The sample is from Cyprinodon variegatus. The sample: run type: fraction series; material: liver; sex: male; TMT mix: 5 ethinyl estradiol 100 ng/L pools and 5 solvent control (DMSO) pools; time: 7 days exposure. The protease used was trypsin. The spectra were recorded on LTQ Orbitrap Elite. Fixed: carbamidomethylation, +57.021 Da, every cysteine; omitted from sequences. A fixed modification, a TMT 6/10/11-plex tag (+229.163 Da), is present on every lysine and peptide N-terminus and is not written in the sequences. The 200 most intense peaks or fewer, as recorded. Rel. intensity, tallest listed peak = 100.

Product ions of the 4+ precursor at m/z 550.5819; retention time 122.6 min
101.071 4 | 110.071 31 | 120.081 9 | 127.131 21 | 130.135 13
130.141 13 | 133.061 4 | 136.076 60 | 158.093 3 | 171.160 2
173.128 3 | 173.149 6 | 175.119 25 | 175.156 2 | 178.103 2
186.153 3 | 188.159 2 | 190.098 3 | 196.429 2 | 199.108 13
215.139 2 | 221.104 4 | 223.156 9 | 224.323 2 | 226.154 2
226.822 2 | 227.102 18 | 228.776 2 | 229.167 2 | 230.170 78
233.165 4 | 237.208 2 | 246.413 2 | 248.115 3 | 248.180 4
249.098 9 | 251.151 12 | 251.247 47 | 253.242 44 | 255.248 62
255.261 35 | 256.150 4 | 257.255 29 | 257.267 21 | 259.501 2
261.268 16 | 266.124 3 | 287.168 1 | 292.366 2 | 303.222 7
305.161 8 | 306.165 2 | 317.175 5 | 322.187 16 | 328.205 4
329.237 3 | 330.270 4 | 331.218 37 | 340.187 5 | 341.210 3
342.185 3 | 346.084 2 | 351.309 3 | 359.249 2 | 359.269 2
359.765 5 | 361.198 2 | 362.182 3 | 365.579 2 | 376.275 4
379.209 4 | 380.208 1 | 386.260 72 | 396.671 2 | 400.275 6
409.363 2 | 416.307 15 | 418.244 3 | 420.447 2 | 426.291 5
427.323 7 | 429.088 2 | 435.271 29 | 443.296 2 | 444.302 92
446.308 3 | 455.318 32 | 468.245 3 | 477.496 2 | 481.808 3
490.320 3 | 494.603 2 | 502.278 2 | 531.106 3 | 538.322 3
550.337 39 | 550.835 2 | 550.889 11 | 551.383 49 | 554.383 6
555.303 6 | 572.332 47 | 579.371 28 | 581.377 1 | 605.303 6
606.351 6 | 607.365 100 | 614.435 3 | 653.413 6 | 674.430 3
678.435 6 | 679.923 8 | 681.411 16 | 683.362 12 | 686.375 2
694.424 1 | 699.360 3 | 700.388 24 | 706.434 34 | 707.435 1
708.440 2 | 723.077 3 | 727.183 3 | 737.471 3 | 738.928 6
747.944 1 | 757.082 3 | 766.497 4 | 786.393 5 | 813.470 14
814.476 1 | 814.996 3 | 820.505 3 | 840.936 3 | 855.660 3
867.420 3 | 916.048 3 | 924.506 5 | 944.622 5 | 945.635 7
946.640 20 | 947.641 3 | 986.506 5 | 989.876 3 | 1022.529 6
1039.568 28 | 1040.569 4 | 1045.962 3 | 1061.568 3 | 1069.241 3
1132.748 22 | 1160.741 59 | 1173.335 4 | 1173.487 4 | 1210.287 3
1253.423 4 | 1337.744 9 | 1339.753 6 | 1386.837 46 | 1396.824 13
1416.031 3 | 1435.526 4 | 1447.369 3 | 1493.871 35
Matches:
1. TLYVPKPEIQHLFR	near certain
PTMs: only the fixed ones
Precursor mass error: +0.2 ppm
Matched intensity: 59%
Cleavages seen: 12 of 13
Observed mass: 2198.298 Da
Residues the ladder does not order: P7-E8
Annotated peaks:
175.12 → y1
322.19 → y2
435.27 → y3
572.33 → y4
700.39 → y5
813.47 → y6
1039.57 → y8
1396.82 → y9
1493.87 → y10
331.22 → b1
444.30 → b2
607.37 → b3
706.43 → b4
1160.74 → b6
1386.84 → b8
158.09 → y1-NH3
305.16 → y2-NH3
418.24 → y3-NH3
555.30 → y4-NH3
683.36 → y5-NH3
342.19 → y5-NH3²⁺
924.51 → y7-H2O
738.93 → y10-NH3²⁺
426.29 → b2-H2O
303.22 → a1
416.31 → a2
579.37 → a3
678.44 → a4
1132.75 → a6
199.11 → internal PE-CO
223.16 → internal HL-CO
227.10 → internal PE
251.15 → internal HL
266.12 → internal QH
340.19 → internal PEI
379.21 → internal IQH
427.32 → internal PK-CO
455.32 → internal PK
468.25 → internal PEIQ
554.38 → internal VPK
605.30 → internal PEIQH
681.41 → internal PKPE
101.07 → imm Q
110.07 → imm H
120.08 → imm F
136.08 → imm Y
230.17 → whole tag
127.13 → tag reporter
130.14 → tag reporter
130.14 → tag reporter
306.17 → y2-NH3 isotope
707.44 → b4 isotope
814.48 → y6 isotope
1040.57 → y8 isotope